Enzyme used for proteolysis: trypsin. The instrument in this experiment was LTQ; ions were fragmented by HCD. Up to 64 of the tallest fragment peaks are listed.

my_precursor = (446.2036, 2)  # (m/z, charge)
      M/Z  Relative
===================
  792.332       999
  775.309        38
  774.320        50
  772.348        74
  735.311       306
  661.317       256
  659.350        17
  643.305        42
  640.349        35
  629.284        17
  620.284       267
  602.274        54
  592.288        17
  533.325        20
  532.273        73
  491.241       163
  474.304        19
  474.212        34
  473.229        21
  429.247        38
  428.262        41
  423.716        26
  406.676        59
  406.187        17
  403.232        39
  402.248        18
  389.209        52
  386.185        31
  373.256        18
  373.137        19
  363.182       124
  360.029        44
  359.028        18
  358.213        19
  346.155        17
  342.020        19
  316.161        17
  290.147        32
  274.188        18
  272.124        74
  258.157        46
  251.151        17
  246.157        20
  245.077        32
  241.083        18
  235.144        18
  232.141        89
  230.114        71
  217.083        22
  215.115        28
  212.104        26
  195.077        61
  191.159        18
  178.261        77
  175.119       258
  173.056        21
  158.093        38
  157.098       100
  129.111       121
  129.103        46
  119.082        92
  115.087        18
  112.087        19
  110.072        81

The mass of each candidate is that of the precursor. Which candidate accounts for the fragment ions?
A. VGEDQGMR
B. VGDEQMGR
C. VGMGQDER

Which one? B, VGDEQMGR. Matching the b and y ions to the spectrum gives 6 for A, 9 for B and 4 for C.

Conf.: very strong, 99%
What each peak is: 175.119 -> y1+, 232.141 -> y2+, 363.182 -> y3+, 491.241 -> y4+, 620.284 -> y5+, 735.311 -> y6+, 792.332 -> y7+, 157.098 -> b2+, 272.124 -> b3+, 158.093 -> y1-NH3+, 215.115 -> y2-NH3+, 346.155 -> y3-NH3+, 473.229 -> y4-H2O+, 474.212 -> y4-NH3+, 602.274 -> y5-H2O+, 774.320 -> y7-H2O+, 775.309 -> y7-NH3+, 129.103 -> a2+, 173.056 -> GD internal, 217.083 -> DE-CO internal, 245.077 -> DE internal, 373.137 -> DEQ internal, 112.087 -> imm(R-NH3)